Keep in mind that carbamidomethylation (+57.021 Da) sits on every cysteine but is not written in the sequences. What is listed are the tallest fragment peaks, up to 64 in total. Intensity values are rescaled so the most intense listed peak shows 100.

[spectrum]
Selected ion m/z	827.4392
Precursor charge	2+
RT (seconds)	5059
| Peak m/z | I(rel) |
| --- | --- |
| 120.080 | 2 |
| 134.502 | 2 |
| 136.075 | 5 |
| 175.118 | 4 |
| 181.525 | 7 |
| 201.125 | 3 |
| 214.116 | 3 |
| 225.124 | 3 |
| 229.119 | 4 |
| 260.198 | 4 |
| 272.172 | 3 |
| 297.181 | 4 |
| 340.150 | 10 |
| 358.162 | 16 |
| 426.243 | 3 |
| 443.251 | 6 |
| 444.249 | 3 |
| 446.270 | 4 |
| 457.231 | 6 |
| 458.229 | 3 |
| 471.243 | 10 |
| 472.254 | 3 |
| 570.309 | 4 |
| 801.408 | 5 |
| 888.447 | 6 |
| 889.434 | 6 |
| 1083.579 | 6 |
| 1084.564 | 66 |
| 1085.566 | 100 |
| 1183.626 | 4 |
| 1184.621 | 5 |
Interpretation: ELDLVPVSPQ[Deamidated]ESLAR (prob. 0.95)
Elemental formula: C72H120N18O26 | Precursor mass error: +1.0 ppm | Matched intensity: 47% | Cleavages seen: 7 of 14 | Measured neutral mass: 1652.864 Da | Stretches of unproven order: E1-D3, P6-V7, P9-E11, S12-A14
Interpreted peaks:
| m/z | ion |
|---|---|
| 175.118 | y1 |
| 225.124 | b2-H2O |
| 229.119 | internal LD |
| 340.150 | b3-H2O |
| 358.162 | b3 |
| 443.251 | a4 |
| 446.270 | y4 |
| 471.243 | b4 |
| 570.309 | b5 |
| 801.408 | y7 |
| 888.447 | y8 |
| 1084.564 | y10 |
| 1183.626 | y11 |
| 1184.621 | y11 isotope |

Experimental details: Biological source: Lathyrus oleraceus. Recorded for this sample: material: chloroplast membrane fraction; extract: sucrose gradient membrane fraction, in-gel tryptic digest. enzyme=trypsin. These spectra were measured on Orbitrap Eclipse.